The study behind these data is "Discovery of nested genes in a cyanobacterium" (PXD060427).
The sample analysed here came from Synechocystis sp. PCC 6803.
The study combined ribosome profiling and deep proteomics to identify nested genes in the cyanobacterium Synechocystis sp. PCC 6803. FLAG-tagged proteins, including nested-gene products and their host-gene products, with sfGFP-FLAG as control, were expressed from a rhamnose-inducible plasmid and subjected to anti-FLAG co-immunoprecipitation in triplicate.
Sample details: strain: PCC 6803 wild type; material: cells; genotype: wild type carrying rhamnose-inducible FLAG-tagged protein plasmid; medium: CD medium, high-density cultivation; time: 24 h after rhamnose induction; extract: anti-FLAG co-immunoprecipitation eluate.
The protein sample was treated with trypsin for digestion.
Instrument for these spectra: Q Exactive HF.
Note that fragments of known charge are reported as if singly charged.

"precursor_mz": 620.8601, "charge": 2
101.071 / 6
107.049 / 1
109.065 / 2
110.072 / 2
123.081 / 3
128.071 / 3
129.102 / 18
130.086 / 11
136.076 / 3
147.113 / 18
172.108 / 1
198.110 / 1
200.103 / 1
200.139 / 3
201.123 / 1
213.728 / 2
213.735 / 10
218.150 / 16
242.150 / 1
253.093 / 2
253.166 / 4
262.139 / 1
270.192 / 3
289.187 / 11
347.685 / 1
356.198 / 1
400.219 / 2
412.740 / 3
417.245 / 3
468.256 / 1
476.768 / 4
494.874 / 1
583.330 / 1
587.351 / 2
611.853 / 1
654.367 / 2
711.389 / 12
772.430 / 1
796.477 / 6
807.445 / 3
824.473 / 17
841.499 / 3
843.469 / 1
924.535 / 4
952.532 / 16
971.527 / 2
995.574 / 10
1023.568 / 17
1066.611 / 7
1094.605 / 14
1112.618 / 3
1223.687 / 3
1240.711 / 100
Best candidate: LRQANAGLQAAK
Estimated confidence: 0.99
Modified residues: none; Mass error: +0.7 ppm; Cleavages seen: 10 of 11; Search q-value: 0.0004; Protein: C-phycocyanin alpha subunit (cpcA, Q54715); Neutral mass: 1239.706 Da
Interpreted peaks: {"1240.711": "precursor", "147.113": "y(1)", "129.102": "y(1)-H2O", "824.473": "b(8)", "1023.568": "b(10)", "952.532": "b(9)", "218.150": "y(2)", "1094.605": "b(11)", "711.389": "b(7)", "289.187": "y(3)", "130.086": "y(1)-NH3", "995.574": "a(10)", "1066.611": "a(11)", "101.071": "immonium Q", "796.477": "a(8)", "253.166": "b(2)-NH3", "476.768": "b(9)++", "924.535": "a(9)", "417.245": "y(4)", "200.139": "y(2)-H2O", "807.445": "b(8)-NH3", "270.192": "b(2)", "412.740": "b(8)++", "654.367": "b(6)", "971.527": "y(10)", "587.351": "y(6)", "400.219": "y(4)-NH3", "201.123": "y(2)-NH3", "356.198": "b(7)++", "583.330": "b(5)", "242.150": "LQ internal", "843.469": "y(9)", "347.685": "b(7)-NH3++", "468.256": "b(9)-NH3++", "772.430": "y(8)", "172.108": "QA-CO internal", "200.103": "QA internal", "611.853": "precursor-H2O++"}